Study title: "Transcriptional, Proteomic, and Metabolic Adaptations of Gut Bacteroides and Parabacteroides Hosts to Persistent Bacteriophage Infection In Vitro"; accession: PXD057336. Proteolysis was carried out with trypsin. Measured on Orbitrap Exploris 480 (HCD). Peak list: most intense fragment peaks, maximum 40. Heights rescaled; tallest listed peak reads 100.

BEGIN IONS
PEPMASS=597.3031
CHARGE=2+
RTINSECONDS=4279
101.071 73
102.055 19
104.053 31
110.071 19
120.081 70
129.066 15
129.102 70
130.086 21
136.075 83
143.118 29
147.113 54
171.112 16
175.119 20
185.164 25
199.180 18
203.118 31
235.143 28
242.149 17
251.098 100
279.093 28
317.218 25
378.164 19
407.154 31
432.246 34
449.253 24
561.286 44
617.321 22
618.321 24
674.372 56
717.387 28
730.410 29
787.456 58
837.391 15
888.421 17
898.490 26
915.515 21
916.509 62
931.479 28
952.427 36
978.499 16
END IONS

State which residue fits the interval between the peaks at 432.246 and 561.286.
The separation is 129.040, consistent with glutamate (E) at residue mass 129.043.

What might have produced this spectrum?
DYQLIEN(+0.98)GIK (confidence 0.99)

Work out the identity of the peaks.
{"Q immonium": 101.071, "E immonium": 102.055, "y1-H2O": 129.102, "y1-NH3": 130.086, "Y immonium": 136.075, "int GI-CO": 143.118, "y1": 147.113, "int GI": 171.112, "int QL": 242.149, "y3": 317.218, "b3": 407.154, "y4": 432.246, "y8-H2O++": 449.253, "y5": 561.286, "y6": 674.372, "y7": 787.456, "y8-NH3": 898.490, "y8": 915.515}

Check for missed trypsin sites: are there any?
No.

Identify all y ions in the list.
y1, y3, y4, y5, y6, y7 and y8.

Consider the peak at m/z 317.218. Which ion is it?
At m/z 317.218: y3, corresponding to the last 3 residues (GIK), charge 1+.

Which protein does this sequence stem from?
4-alpha-glucanotransferase (DWX27_15065, A0AAQ0LM01, Bacteroides intestinalis), residues 169 to 178 (other genes whose proteins hold it: 2).